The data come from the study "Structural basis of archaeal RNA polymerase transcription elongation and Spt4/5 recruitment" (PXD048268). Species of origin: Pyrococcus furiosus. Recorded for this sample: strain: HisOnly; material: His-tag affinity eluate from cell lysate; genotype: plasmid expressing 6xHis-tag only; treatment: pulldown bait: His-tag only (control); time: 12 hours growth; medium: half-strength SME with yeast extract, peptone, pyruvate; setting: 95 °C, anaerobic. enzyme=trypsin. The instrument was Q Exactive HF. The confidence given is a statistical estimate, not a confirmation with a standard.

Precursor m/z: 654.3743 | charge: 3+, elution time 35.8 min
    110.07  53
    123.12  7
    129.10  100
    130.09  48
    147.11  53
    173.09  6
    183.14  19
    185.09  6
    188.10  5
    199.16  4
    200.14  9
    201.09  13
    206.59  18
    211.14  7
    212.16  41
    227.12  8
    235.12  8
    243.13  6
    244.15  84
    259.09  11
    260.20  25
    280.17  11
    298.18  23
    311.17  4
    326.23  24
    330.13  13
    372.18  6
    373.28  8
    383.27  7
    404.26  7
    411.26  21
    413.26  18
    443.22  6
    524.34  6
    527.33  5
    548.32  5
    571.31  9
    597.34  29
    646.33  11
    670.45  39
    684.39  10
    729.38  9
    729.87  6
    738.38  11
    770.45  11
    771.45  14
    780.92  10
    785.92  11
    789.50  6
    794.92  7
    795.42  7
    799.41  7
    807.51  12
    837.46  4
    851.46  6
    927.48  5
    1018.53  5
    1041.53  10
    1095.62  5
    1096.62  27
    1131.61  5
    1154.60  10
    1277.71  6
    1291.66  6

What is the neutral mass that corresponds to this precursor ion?
Using (m/z − 1.00728) × 3, the mass is 1960.101 Da.

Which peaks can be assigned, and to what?
ion	m/z
y1	147.11
y2	260.20
y3	373.28
y6	670.45
y7	807.51
y7^2+	404.26
y11	1277.71
b2	200.14
b5	571.31
b6	684.39
b7	799.41
b8	927.48
b9	1041.53
b10	1154.60
b11	1291.66
b11^2+	646.33
b13^2+	738.38
b14^2+	794.92
b15^2+	851.46
y1-H2O	129.10
y1-NH3	130.09
y7-H2O	789.50
b3-H2O	311.17
b13-H2O^2+	729.38
b13-NH3^2+	729.87
b14-H2O^2+	785.92
int PSI-H2O	280.17
int PSI	298.18
int AEE	330.13
int PSII	411.26
int AEEL	443.22
int PSIII	524.34
imm(H)	110.07
b14^2+ isotope	795.42

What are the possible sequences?
KAEELLDQNIHPSIIIK - 0.99

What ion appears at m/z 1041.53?
m/z: 1041.53 | Ion: b9 | Description: the first 9 residues (KAEELLDQN), charge 1+

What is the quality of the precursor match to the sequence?
Taking 654.3737 as the calculated m/z, the error equals +0.9 ppm.